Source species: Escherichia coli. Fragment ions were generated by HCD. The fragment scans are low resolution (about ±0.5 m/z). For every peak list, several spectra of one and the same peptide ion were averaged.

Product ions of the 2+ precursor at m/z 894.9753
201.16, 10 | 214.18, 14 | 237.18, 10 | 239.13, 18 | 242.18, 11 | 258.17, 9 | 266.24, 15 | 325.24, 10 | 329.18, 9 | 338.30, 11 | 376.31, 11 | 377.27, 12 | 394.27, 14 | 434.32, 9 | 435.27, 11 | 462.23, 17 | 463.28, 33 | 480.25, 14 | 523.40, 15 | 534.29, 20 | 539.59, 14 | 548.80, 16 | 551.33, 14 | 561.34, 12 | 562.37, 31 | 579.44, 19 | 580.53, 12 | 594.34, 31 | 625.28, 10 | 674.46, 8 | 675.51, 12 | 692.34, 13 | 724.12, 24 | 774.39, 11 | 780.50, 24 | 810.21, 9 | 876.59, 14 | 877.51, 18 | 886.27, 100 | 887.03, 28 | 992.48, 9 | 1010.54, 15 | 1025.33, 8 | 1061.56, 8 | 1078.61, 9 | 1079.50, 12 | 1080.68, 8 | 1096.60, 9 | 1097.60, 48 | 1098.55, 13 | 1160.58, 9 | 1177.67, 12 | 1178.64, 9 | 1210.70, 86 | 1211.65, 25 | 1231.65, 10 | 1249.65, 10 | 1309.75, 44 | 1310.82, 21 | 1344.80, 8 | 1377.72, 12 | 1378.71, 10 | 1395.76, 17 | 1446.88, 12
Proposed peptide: QLTHVLSDDSVAEQL[+6.0201]K (prob. 99%)
Share of listed intensity explained: 76%; Source protein: Multiphosphoryl transfer protein (fruB, P69811); Order not shown by the fragments: Q1-L2, L15-K16
Peak assignments:
* 214.18 = a2
* 242.18 = b2
* 266.24 = y2
* 325.24 = b3-18
* 376.31 = y3-18
* 377.27 = y3-17
* 394.27 = y3
* 462.23 = b4-18
* 463.28 = b4-17
* 480.25 = b4
* 523.40 = y4
* 551.33 = a5
* 561.34 = b5-18
* 562.37 = b5-17
* 579.44 = b5
* 594.34 = y5
* 674.46 = b6-18
* 675.51 = y6-18 or b6-17
* 692.34 = b6
* 724.12 = y13^2+
* 780.50 = y7
* 876.59 = b8-18
* 877.51 = b8-17 or y8-18
* 886.27 = precursor-18^2+
* 992.48 = b9-17
* 1010.54 = y9
* 1078.61 = b10-18
* 1079.50 = b10-17
* 1080.68 = b10-17 iso1
* 1096.60 = b10
* 1097.60 = y10
* 1098.55 = y10 iso1
* 1177.67 = b11-18
* 1210.70 = y11
* 1211.65 = y11 iso1
* 1249.65 = b12-17
* 1309.75 = y12
* 1310.82 = y12 iso1
* 1377.72 = b13-18
* 1395.76 = b13
* 1446.88 = y13